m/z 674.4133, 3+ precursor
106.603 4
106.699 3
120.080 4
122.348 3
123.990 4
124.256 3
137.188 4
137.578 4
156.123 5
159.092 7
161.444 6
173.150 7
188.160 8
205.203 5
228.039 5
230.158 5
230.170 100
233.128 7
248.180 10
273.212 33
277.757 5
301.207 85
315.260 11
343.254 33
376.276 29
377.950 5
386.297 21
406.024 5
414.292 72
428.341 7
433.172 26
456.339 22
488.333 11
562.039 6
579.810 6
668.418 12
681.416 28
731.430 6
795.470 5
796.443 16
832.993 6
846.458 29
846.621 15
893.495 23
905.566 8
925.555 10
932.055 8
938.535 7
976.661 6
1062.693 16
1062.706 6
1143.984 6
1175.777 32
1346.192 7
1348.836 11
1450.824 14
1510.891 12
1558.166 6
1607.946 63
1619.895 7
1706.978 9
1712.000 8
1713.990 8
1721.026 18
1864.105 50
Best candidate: (tmt)-ALPYGDISELK(tmt)K(tmt)
Match confidence: 0.99
Modified residues: a TMT 6/10/11-plex tag on the N-terminus, a TMT 6/10/11-plex tag on K11 and a TMT 6/10/11-plex tag on K12
Molecular formula: C85[13C]12H160N17[15N]3O25
Calculated monoisotopic mass: 2020.2177 Da
Explained intensity: 56%
Backbone bonds with an ion: 9 of 11
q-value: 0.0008
Fragment ions: 376.28 is y_1; 846.62 is y_3; 488.33 is y_4²⁺; 1062.69 is y_5; 1175.78 is y_6; 1510.89 is y_9; 1607.95 is y_10; 1721.03 is y_11; 301.21 is b_1; 414.29 is b_2; 731.43 is b_5; 846.46 is b_6; 795.47 is y_10-H2O²⁺; 273.21 is a_1; 386.30 is a_2; 433.17 is int. PYGD; 230.17 is intact tag

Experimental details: The sample comes from Canis lupus familiaris. The sample: strain: MDCK-II. Cleaved with trypsin. Analysis was carried out on Orbitrap Fusion Lumos.